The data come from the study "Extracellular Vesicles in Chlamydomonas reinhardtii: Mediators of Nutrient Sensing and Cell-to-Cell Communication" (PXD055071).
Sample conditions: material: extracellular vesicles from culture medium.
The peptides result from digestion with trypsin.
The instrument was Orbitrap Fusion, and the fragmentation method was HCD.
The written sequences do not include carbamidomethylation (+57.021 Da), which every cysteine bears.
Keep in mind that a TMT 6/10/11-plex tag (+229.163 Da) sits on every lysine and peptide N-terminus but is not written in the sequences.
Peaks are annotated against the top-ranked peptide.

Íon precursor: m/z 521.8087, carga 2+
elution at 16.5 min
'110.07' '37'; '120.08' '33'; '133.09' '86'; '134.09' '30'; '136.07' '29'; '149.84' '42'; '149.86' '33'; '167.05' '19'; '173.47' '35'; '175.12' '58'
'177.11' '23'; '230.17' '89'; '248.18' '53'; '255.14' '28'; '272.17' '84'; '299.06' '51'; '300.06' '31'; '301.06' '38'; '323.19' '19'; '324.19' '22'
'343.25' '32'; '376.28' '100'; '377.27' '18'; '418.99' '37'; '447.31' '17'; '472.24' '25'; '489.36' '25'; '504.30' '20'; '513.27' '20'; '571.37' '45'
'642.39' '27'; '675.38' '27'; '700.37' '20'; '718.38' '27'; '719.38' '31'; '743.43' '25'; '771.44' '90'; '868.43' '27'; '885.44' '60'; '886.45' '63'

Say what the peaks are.
771.44 b(5)
230.17 cleaved tag
272.17 y(2)
175.12 y(1)
571.37 b(3)
343.25 b(1)
255.14 y(2)-NH3
642.39 b(4)
472.24 y(4)
700.37 y(6)

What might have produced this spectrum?
  LLDAEPR, probability 0.95

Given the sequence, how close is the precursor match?
Expected m/z 521.8084; deviation +0.7 ppm.